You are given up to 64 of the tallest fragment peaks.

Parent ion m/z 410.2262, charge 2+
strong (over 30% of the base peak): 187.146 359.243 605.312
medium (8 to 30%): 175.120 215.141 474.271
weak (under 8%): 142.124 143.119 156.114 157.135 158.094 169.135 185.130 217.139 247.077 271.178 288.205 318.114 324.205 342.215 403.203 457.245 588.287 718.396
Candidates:
1. TLMDALR (0.99)
PTMs: none
Formula: C34H62N10O11S
Precursor mass error: +7.1 ppm
Bonds covered: 6 of 6
Source protein: Protein ABHD12B (ABHD12B, Q7Z5M8)
Organism: Homo sapiens
Peak labels: internal AL-CO (157.135), y1-NH3 (158.094), y1 (175.120), internal AL (185.130), a2 (187.146), b2 (215.141), internal MD (247.077), y2-NH3 (271.178), y2 (288.205), internal MDA (318.114), y3-NH3 (342.215), y3 (359.243), y4-NH3 (457.245), y4 (474.271), y5-NH3 (588.287), y5 (605.312), y6 (718.396)

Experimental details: The sample derives from Homo sapiens. Protease: trypsin. For these spectra the fragmentation method was HCD.